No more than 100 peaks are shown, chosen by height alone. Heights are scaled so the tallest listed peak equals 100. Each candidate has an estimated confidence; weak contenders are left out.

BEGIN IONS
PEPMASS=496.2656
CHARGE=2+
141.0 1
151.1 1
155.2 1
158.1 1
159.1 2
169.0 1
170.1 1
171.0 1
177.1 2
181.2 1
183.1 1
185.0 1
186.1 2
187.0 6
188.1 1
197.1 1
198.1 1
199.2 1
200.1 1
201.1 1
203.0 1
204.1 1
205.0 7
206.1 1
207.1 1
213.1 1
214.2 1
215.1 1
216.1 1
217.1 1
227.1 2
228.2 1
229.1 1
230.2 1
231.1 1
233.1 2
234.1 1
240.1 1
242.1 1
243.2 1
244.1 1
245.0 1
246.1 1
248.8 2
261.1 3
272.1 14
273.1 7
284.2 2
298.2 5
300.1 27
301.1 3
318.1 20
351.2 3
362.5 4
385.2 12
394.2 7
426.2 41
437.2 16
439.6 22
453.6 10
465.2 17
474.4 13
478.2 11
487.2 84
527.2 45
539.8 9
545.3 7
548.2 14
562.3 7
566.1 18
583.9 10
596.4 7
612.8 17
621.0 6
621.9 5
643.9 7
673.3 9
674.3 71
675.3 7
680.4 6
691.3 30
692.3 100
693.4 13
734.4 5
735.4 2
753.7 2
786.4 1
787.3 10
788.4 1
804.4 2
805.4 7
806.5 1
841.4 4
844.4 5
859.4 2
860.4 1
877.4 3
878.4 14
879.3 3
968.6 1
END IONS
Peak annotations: y2 +SR[+10.0083] = 272.1, y4 +PG = 426.2, y5 +T = 527.2, y6 +F = 674.3, y7 +L = 787.3, y7(2+) = 394.2, y8 +G = 844.4, b2 +FG = 205.0, b3 +L = 318.1, b4 +F = 465.2, b5 +T = 566.1, y7-18(2+) = 385.2, b2-18 = 187.0, b3-18 = 300.1, b5-18 = 548.2, a4 = 437.2, a7 = 692.3, precursor-18(2+) = 487.2, y6 M+1 = 675.3, y7 M+1 = 788.4
Putative peptide: FGLFTPGSR[+10.0083] (confident)
Formula: C40[13C]6H68N8[15N]4O12; Theoretical neutral mass: 990.5162 Da; Share of listed intensity explained: 64%; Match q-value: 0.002; From protein: Oxygen-dependent coproporphyrinogen-III oxidase, mitochondrial (CPOX, P36551); Position in protein: 405-413; Organism: Homo sapiens

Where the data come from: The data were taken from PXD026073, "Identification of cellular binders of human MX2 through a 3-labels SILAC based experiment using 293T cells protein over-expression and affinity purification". Organism: Homo sapiens. Recorded for this sample: strain: 293T; material: cell lysate; extract: streptavidin affinity purification. The sample was digested using trypsin. Mass spectrometer used: LTQ Orbitrap Velos. Expect fragment mass errors of up to 0.5 m/z.